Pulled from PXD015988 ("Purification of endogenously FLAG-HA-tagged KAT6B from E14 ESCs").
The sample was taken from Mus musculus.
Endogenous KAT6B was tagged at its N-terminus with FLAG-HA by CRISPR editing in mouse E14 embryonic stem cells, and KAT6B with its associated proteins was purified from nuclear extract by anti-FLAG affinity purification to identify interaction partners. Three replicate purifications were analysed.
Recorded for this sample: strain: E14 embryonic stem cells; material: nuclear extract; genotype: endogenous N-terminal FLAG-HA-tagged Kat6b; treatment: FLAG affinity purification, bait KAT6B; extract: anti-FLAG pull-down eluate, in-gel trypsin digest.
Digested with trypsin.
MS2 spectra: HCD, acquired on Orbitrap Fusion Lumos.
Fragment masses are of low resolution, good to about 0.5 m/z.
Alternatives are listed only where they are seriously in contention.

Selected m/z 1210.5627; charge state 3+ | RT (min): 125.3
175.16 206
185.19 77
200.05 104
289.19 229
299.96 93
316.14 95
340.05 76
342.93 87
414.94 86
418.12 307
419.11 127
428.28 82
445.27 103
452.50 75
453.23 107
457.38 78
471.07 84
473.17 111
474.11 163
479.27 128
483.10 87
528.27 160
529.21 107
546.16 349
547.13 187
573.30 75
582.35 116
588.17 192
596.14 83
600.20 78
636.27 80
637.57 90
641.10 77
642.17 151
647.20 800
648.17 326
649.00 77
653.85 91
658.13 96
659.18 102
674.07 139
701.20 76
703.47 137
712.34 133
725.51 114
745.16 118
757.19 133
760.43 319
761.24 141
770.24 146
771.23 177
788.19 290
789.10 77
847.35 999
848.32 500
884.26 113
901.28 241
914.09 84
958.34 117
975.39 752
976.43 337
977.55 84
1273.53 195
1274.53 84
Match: NSDGVDAELEEGGPAAVEIDSETAQAVQSLTQENR (prob. 90%)
Calculated mass: 3628.6613 Da; Matched intensity: 68%; Cleavages seen: 15 of 34; Organism: Mus musculus; Neutral mass: 3628.666 Da
Marked peaks: 847.35 y7, 647.20 y5, 975.39 y8, 848.32 y7 isotope, 546.16 y4, 976.43 y8 isotope, 648.17 y5 isotope, 760.43 y6, 418.12 y3, 788.19 b8, 901.28 b9, 289.19 y2, 175.16 y1, 1273.53 y11, 588.17 b6, 771.23 b8-NH3, 528.27 y4-H2O, 642.17 b7-NH3, 770.24 b8-H2O, 761.24 y6 isotope, 958.34 y8-NH3, 884.26 b9-NH3, 473.17 b5, 659.18 b7, 299.96 b3-NH3, 1274.53 y11 isotope, 789.10 b8 isotope, 641.10 b7-H2O, 573.30 y10++